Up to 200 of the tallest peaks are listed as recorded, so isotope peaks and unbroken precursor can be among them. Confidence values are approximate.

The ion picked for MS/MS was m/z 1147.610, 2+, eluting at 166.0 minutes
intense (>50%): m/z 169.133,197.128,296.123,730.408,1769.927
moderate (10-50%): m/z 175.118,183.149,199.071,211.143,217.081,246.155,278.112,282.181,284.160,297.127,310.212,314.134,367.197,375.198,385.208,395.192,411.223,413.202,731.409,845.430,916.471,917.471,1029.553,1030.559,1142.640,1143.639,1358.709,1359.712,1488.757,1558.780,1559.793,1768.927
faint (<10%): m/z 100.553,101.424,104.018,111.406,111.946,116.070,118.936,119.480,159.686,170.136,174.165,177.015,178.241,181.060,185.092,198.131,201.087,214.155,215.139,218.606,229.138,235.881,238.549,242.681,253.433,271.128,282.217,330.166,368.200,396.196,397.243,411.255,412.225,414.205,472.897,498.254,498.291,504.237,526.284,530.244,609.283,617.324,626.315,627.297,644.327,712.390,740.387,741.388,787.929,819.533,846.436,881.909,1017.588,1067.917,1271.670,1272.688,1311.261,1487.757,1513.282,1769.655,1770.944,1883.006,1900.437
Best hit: ESPVIPLAESELLADILEEAR
Confidence: secure
Modifications: none
Formula: C101H168N24O36
Protein match: Trans-1,2-dihydrobenzene-1,2-diol dehydrogenase (BAX, A0ABI7Y8B6)
Taxon: Felis catus
Precursor neutral mass: 2293.205 Da
Residues whose order the peaks leave open: E1-S2, P6-L7
Assigned peaks: 175.118 [y(1)]; 199.071 [b(2)-H2O]; 217.081 [b(2)]; 246.155 [y(2)]; 282.181 [internal PLA]; 284.160 [internal SPV]; 296.123 [b(3)-H2O]; 297.127 [b(3)-H2O iso1]; 310.212 [internal PVI]; 314.134 [b(3)]; 330.166 [internal SEL]; 375.198 [y(3)]; 385.208 [a(4)]; 395.192 [b(4)-H2O]; 396.196 [b(4)-H2O iso1]; 397.243 [internal SPVI]; 411.223 [internal PLAE]; 412.225 [internal PLAE iso1]; 413.202 [b(4)]; 414.205 [b(4) iso1]; 498.254 [internal PLAES]; 498.291 [a(5)]; 504.237 [y(4)]; 526.284 [b(5)]; 617.324 [y(5)]; 627.297 [internal PLAESE]; 712.390 [y(6)-H2O]; 730.408 [y(6)]; 731.409 [y(6) iso1]; 845.430 [y(7)]; 846.436 [y(7) iso1]; 916.471 [y(8)]; 917.471 [y(8) iso1]; 1029.553 [y(9)]; 1030.559 [y(9) iso1]; 1142.640 [y(10)]; 1143.639 [y(10) iso1]; 1271.670 [y(11)]; 1358.709 [y(12)]; 1359.712 [y(12) iso1]; 1487.757 [y(13)]; 1558.780 [y(14)]; 1559.793 [y(14) iso1]; 1768.927 [y(16)]

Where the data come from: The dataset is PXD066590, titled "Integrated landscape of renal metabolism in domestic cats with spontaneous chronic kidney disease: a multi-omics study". The biological source of the sample is Felis catus. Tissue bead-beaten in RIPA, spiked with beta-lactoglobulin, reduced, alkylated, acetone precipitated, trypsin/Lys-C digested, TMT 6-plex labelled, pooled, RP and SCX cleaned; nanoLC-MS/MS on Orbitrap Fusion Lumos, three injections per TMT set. The sample: material: kidney cortex. The enzyme used for digestion was trypsin. MS used: Orbitrap Fusion Lumos.